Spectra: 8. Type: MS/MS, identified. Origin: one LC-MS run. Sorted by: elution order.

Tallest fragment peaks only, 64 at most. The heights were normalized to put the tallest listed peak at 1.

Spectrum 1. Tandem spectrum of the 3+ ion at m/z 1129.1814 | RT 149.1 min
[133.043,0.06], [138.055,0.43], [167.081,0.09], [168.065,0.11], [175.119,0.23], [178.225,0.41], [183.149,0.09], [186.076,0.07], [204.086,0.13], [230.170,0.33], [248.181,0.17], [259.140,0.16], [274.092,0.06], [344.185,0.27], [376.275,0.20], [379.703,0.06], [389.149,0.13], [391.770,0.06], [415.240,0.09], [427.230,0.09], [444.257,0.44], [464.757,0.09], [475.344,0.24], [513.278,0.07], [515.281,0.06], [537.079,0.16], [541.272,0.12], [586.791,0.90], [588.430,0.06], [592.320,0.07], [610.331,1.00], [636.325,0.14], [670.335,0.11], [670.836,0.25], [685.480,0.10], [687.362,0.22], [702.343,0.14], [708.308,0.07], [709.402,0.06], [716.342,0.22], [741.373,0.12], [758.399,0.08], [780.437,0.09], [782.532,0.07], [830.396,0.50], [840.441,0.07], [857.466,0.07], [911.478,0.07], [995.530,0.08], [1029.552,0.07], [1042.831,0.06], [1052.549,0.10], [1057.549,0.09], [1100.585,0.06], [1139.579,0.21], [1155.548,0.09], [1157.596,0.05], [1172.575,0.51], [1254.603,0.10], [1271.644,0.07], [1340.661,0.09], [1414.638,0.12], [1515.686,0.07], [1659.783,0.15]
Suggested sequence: [TMT6plex]-GREDAVAEDVC[Carbamidomethyl]IDLTC[Carbamidomethyl]DSGSQAVPS[Phospho]PATR [99%]
Peak identities:
ion	m/z
immonium C(cam)	133.043
y1	175.119
tag ion	230.170
y2-NH3	259.140
b4 2+	344.185
b5 2+	379.703
internal-C[Carbamidomethyl]ID	389.149
y4-NH3	427.230
y4	444.257
b7 2+	464.757
y5-H3PO4	513.278
b9 2+	586.791
y6-H3PO4	610.331
b10 2+	636.325
b4-NH3	670.335
b4	687.362
y6	708.308
y7-H3PO4	709.402
b11 2+	716.342
b5-NH3	741.373
b5	758.399
y8-H3PO4	780.437
b13 2+	830.396
b6-NH3	840.441
b6	857.466
b7-NH3	911.478
y10-H3PO4	995.530
a8	1029.552
y11-H3PO4	1052.549
b8	1057.549
y12-H3PO4	1139.579
b9-NH3	1155.548
b9	1172.575
b10	1271.644
b11-NH3	1414.638
y15-H3PO4	1515.686
b13	1659.783

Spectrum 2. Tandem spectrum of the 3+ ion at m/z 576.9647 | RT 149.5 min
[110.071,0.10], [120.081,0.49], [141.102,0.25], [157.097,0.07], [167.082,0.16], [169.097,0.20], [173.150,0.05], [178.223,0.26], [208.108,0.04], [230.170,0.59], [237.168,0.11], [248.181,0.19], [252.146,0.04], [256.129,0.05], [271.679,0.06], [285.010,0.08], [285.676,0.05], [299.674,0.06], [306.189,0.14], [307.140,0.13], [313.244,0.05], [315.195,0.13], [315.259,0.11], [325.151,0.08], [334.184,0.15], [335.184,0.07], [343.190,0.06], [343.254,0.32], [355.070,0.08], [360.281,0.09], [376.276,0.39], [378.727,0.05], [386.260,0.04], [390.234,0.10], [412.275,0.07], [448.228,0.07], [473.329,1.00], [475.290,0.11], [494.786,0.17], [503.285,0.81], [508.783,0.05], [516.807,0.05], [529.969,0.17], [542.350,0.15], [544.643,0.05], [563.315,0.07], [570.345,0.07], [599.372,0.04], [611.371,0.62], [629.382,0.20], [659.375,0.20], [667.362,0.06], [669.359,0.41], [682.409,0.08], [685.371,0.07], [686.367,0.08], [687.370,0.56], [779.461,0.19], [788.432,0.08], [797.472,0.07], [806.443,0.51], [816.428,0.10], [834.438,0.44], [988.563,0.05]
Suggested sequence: [TMT6plex]-LC[Carbamidomethyl]PSFPASS[Phospho]PK[TMT6plex] [98%]
Peak identities:
ion	m/z
immonium F	120.081
internal-PA-CO	141.102
internal-PA	169.097
tag ion	230.170
y2 2+	237.168
internal-PAS	256.129
y3-H3PO4 2+	271.679
y4-H3PO4 2+	315.195
a1	315.259
b1	343.254
y1	376.276
y6 2+	448.228
y2	473.329
a2	475.290
b2	503.285
y3-H3PO4	542.350
y4-H3PO4	629.382
a4	659.375
b4-H2O	669.359
b4	687.370
y6-H3PO4	797.472
a5	806.443
b5-H2O	816.428
b5	834.438

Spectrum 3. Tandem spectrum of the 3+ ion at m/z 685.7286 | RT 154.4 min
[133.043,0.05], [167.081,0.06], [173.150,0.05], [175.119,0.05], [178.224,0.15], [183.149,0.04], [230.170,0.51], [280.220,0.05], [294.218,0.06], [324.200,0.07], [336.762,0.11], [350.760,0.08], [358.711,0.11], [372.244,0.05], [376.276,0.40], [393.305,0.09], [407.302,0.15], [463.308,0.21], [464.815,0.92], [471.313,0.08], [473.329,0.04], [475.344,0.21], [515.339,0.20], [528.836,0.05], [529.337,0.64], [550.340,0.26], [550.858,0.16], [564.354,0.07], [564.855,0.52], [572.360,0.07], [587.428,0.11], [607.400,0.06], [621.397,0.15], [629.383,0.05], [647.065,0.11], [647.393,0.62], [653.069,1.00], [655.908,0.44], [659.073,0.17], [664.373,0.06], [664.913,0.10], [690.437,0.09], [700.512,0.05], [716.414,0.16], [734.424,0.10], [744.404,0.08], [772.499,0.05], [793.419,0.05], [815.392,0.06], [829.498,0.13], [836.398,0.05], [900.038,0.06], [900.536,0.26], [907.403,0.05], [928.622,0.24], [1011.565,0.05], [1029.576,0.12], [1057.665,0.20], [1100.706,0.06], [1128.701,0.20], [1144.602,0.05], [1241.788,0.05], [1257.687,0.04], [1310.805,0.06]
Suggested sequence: [TMT6plex]-K[TMT6plex]LLDEALS[Phospho]PSSK[TMT6plex] [99%]
Peak identities:
ion	m/z
tag ion	230.170
b1 2+	294.218
y4 2+	324.200
b2 2+	350.760
y5-H3PO4 2+	358.711
y1	376.276
b3 2+	407.302
y2	463.308
b4 2+	464.815
b5 2+	529.337
y3	550.340
b6 2+	564.855
b1	587.428
b7 2+	621.397
y4-H2O	629.383
y4	647.393
p-H3PO4 3+	653.069
b8-H3PO4 2+	655.908
b2	700.512
y5-H3PO4	716.414
y6-H3PO4	829.498
y7-H3PO4	900.536
b4	928.622
y8-H3PO4	1029.576
b5	1057.665
a6	1100.706
b6	1128.701
y9-H3PO4	1144.602
b7	1241.788
y10-H3PO4	1257.687
b8-H3PO4	1310.805

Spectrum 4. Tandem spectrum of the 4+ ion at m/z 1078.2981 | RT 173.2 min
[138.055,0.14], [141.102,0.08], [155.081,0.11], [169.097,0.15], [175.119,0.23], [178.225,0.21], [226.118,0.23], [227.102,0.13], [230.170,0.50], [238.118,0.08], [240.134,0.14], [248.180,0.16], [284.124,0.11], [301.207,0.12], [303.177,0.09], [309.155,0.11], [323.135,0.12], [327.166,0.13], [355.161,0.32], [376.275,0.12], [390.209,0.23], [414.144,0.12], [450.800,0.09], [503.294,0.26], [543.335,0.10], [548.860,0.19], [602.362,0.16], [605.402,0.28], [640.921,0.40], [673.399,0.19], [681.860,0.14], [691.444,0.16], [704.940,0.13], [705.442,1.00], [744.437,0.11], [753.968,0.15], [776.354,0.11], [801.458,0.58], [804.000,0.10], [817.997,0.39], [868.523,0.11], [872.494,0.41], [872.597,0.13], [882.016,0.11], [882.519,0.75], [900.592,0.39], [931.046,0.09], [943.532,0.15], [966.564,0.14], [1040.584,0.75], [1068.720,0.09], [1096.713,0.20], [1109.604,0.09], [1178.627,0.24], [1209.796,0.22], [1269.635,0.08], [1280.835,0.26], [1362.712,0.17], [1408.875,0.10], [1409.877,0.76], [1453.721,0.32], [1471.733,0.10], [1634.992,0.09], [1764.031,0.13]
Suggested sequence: [TMT6plex]-ALEK[TMT6plex]PVLAEPQEPAASVDTAGPEPSC[Carbamidomethyl]S[Phospho]PAAGAAVLSQR [98%]
Peak identities:
ion	m/z
internal-PA-CO	141.102
internal-GP	155.081
internal-PA	169.097
y1	175.119
internal-PQ	226.118
internal-EP	227.102
tag ion	230.170
internal-PAA	240.134
internal-GPE	284.124
b1	301.207
y2	303.177
internal-PAAS	327.166
internal-EPQ	355.161
y3	390.209
b4 2+	450.800
y4	503.294
b3	543.335
b6 2+	548.860
y5	602.362
b7 2+	605.402
b8 2+	640.921
y6	673.399
b9 2+	705.442
y7	744.437
b10 2+	753.968
y15 2+	776.354
y8	801.458
b11 2+	817.997
y9	872.494
a4	872.597
b12 2+	882.519
b4	900.592
b13 2+	931.046
y10	943.532
b14 2+	966.564
y11	1040.584
a6	1068.720
b6	1096.713
y12-H3PO4	1109.604
b7	1209.796
y13-H3PO4	1269.635
b8	1280.835
b9	1409.877
y15-H3PO4	1453.721
b11	1634.992
b12	1764.031

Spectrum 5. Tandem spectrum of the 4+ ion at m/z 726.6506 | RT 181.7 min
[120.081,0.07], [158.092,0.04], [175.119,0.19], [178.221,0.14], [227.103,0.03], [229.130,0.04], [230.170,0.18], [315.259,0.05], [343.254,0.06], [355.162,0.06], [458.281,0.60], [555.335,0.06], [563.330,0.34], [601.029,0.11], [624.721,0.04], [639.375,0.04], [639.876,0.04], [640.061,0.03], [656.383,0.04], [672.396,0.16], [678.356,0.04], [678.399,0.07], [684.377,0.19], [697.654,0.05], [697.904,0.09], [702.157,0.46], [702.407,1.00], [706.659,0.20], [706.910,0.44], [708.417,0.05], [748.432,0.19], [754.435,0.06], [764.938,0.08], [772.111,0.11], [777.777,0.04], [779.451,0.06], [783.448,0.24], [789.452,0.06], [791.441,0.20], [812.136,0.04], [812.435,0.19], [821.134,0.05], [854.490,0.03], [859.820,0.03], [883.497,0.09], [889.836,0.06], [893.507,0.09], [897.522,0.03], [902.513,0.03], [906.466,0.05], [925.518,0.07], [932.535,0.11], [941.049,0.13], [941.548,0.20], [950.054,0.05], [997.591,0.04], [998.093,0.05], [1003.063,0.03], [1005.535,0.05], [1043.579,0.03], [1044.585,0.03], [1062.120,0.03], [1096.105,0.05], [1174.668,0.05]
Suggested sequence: [TMT6plex]-LDPEQLPVRPK[TMT6plex]S[Phospho]VDLDAFVAR [99%]
Peak identities:
ion	m/z
immonium F	120.081
y1-NH3	158.092
y1	175.119
internal-PE	227.103
y2-NH3	229.130
tag ion	230.170
a1	315.259
b1	343.254
internal-PEQ	355.162
b2	458.281
b3	555.335
y5	563.330
b9 2+	639.375
b9 2+ 13C	639.876
a4	656.383
y6	678.356
b4	684.377
p-H3PO4 4+	702.157
p-H3PO4 4+ 13C	702.407
y12-H3PO4 2+	764.938
y7	791.441
b5	812.435
a6	897.522
y8	906.466
b6	925.518
y15-H3PO4 2+	941.049
y15-H3PO4 2+ 13C	941.548
y16-H3PO4 2+	997.591
y16-H3PO4 2+ 13C	998.093
y9	1005.535
y19-H3PO4 2+	1174.668

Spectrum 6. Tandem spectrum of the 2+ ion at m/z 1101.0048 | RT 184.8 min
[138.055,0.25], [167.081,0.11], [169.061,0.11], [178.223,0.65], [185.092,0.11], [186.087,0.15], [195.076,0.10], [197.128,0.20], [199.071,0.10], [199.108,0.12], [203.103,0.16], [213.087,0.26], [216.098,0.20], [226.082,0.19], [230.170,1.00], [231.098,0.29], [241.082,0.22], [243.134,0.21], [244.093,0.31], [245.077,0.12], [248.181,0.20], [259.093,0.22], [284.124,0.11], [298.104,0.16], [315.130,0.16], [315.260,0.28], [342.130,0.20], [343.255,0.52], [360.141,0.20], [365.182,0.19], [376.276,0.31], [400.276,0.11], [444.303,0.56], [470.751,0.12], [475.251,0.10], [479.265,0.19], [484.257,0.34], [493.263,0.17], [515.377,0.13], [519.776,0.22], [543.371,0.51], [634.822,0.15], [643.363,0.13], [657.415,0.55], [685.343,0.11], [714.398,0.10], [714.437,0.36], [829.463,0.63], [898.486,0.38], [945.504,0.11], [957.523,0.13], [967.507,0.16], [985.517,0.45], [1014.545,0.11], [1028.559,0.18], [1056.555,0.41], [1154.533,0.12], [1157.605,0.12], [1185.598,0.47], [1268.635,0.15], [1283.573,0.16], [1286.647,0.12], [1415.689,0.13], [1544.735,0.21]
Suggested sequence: [TMT6plex]-ITVNGDS[Phospho]SAETEELANEI [85%]; [TMT6plex]-ITVNGDSS[Phospho]AETEELANEI [15%]
The peaks do not settle the modification site.
Peak identities under the best match:
ion	m/z
internal-AN	186.087
internal-ET-CO	203.103
internal-ET-H2O	213.087
internal-NE-CO	216.098
internal-NE-H2O	226.082
tag ion	230.170
internal-ET	231.098
internal-EE-H2O	241.082
y2-H2O	243.134
internal-NE	244.093
internal-EE	259.093
internal-ANE	315.130
a1	315.260
internal-ETE-H2O	342.130
b1	343.255
internal-ETE	360.141
b2	444.303
a3	515.377
b3	543.371
b4	657.415
b5	714.437
b6	829.463
b7-H3PO4	898.486
b8-H3PO4	985.517
b9-H3PO4	1056.555
b9	1154.533
b10-H3PO4	1185.598
b10	1283.573
b11-H3PO4	1286.647
b12-H3PO4	1415.689
b13-H3PO4	1544.735

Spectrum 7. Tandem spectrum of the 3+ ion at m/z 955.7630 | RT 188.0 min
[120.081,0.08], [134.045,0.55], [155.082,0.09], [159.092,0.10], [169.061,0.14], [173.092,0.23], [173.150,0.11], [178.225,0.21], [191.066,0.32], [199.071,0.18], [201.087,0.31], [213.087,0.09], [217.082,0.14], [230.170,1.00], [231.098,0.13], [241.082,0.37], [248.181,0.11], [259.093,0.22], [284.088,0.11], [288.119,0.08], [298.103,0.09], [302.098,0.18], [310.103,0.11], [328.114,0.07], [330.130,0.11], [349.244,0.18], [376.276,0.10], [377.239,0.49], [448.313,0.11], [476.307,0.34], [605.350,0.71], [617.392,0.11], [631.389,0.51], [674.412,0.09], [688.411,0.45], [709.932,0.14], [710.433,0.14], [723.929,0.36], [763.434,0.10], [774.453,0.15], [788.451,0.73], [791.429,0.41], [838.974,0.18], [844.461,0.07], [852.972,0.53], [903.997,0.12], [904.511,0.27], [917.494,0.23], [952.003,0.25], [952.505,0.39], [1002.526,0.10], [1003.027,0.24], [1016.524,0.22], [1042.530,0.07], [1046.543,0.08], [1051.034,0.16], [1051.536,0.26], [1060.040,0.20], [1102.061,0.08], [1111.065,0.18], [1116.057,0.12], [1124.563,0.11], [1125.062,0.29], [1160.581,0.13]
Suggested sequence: [TMT6plex]-FVEWLK[TMT6plex]NAEEES[Phospho]ESEAEEGD [95%]
Peak identities:
ion	m/z
immonium F	120.081
y1	134.045
immonium W	159.092
internal-AE-CO	173.092
y2	191.066
internal-ES-H2O	199.071
internal-AE	201.087
internal-ES	217.082
tag ion	230.170
internal-EE-CO	231.098
internal-EE-H2O	241.082
internal-EE	259.093
internal-SEA	288.119
y3-H2O	302.098
internal-AEE	330.130
a1	349.244
b1	377.239
a2	448.313
b2	476.307
b3	605.350
b6 2+	631.389
b7 2+	688.411
b8 2+	723.929
a4	763.434
b9 2+	788.451
b4	791.429
b10-NH3 2+	844.461
b10 2+	852.972
b5	904.511
b11 2+	917.494
b12-H3PO4 2+	952.003
b12-H3PO4 2+ 13C	952.505
b13-H3PO4 2+	1016.524
b14-H3PO4 2+	1060.040
b15-H3PO4 2+	1124.563

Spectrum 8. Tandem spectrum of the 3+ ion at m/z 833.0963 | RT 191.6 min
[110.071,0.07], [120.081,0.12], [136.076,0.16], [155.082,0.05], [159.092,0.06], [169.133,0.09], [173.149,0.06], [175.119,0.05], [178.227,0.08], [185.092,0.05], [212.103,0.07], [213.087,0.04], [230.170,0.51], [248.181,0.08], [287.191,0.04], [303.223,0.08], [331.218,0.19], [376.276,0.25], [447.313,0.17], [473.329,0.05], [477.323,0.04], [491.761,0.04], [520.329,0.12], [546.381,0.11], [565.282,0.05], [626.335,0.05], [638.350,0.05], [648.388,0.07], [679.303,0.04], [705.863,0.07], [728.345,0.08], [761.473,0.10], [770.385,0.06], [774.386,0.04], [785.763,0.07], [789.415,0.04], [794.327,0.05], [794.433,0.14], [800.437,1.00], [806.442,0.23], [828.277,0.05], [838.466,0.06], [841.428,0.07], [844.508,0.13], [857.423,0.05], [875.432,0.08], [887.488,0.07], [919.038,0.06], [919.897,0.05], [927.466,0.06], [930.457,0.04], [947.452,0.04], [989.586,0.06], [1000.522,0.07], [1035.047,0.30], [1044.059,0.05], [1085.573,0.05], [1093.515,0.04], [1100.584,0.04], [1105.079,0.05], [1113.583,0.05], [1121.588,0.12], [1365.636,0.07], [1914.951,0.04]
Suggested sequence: [TMT6plex]-TPS[Phospho]EAERWLEEVSQVAK[TMT6plex] [98%]
Peak identities:
ion	m/z
immonium W	159.092
tag ion	230.170
a1	303.223
b1	331.218
y1	376.276
y2	447.313
b7-H3PO4 2+	491.761
y3	546.381
b4-H3PO4	626.335
b10-H3PO4 2+	705.863
y5	761.473
b11-H3PO4 2+	770.385
p-H3PO4 3+	800.437
y13 2+	887.488
b14-H3PO4 2+	927.466
y7	989.586
y16-H3PO4 2+	1035.047

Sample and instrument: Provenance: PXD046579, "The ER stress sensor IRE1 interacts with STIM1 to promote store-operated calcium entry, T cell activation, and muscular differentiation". The sample originates from Mus musculus. Sample conditions: strain: mouse embryonic fibroblasts; material: cells; medium: 25 mM glucose medium; extract: Fe-NTA phosphopeptide enrichment; mixed genotypes: IRE1 knockout and IRE1 knockout with IRE1-HA re-expression. Digested with trypsin. The instrument in this experiment was Orbitrap Fusion Lumos; ions were fragmented by HCD.